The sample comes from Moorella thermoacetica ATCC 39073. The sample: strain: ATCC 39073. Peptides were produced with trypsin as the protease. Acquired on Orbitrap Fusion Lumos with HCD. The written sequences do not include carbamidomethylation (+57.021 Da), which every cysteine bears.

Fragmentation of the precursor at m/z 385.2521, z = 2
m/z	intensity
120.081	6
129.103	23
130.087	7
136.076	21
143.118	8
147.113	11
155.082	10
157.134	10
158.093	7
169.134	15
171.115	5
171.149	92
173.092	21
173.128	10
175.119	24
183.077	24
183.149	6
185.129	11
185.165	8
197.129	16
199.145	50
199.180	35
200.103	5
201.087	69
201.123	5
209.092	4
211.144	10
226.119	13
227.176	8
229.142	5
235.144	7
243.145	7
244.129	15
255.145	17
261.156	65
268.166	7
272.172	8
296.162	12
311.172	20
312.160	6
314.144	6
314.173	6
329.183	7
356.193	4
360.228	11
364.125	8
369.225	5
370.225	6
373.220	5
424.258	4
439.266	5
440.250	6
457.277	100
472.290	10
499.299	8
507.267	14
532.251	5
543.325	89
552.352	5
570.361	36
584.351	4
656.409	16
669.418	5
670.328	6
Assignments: y1-NH3 at 158.093; y1 at 175.119; a2 at 199.180; b2 at 227.176; y2-NH3 at 255.145; y2 at 272.172; y3-NH3 at 356.193; y3 at 373.220; y4 at 472.290; y5 at 543.325; y6 at 656.409
Candidate: IIAVTPR
Probability: 0.98
Modified residues: none
Molecular formula: C35H64N10O9
Monoisotopic mass: 768.4858 Da
Mass error: +5.0 ppm
Matched intensity: 21%
Bond coverage: 6 of 6
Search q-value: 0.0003
Observed mass: 768.490 Da
Residues whose order the peaks leave open: none